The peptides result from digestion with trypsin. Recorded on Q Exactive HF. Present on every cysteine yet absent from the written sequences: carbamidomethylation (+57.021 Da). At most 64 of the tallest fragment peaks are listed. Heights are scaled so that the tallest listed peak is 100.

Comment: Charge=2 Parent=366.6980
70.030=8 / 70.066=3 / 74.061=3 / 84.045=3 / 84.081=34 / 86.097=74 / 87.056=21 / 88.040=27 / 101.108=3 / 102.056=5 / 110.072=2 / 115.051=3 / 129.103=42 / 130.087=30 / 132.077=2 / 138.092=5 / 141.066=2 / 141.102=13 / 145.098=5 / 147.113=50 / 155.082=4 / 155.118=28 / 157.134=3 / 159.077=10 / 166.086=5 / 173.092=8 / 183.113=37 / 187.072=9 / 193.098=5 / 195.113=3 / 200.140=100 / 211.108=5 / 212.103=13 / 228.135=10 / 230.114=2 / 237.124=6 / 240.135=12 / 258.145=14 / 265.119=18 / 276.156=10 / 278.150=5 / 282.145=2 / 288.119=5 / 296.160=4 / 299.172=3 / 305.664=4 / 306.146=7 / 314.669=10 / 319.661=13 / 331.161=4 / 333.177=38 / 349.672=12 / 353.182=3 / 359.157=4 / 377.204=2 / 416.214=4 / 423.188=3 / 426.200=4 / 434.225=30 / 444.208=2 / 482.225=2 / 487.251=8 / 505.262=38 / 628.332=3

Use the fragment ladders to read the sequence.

Taking the precursor at m/z 366.6980 with its charge of 2+, we get a neutral mass of 731.381 Da.

Here is the y series, read from the C-terminus and starting from water plus a proton (19.018):
y1 147.113: +128.095 = K
y2 276.156: +129.043 = E
y3 333.177: +57.021 = G
y4 434.225: +101.048 = T
y5 505.262: +71.037 = A
Difference between MH+ and the last y ion: 227.13 = perhaps A + R, or L/I + N, or Q + V (order unknown)

The b series is read from the N-terminus and starts from a proton (1.007):
b2 228.135: +227.128 = perhaps A + R, or L/I + N, or Q + V (order unknown)
b3 299.172: +71.037 = A

Putting the steps together: <227.128>ATGEK. This is not a full sequence.

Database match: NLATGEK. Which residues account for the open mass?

227.128: NL, 227.127 by calculation
The peptide's calculated mass is 731.381 Da.

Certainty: confident
Fragment ions:
m/z 200.140: a2
m/z 86.097: immonium L/I
m/z 147.113: y1
m/z 129.103: y1-H2O
m/z 505.262: y5
m/z 333.177: y3
m/z 84.081: immonium K-NH3
m/z 434.225: y4
m/z 130.087: y1-NH3
m/z 87.056: a1
m/z 258.145: y2-H2O
m/z 212.103: ATG-H2O internal
m/z 228.135: b2
m/z 159.077: TG internal
m/z 276.156: y2
m/z 187.072: GE internal
m/z 173.092: AT internal
m/z 487.251: y5-H2O
m/z 288.119: TGE internal
m/z 102.056: immonium E
m/z 145.098: AT-CO internal
m/z 211.108: b2-NH3
m/z 359.157: ATGE internal
m/z 155.082: AT-H2O internal
m/z 416.214: y4-H2O
m/z 74.061: immonium T
m/z 84.045: immonium E-H2O
m/z 299.172: b3
m/z 101.108: immonium K
m/z 141.066: TG-H2O internal
m/z 282.145: b3-NH3
m/z 230.114: ATG internal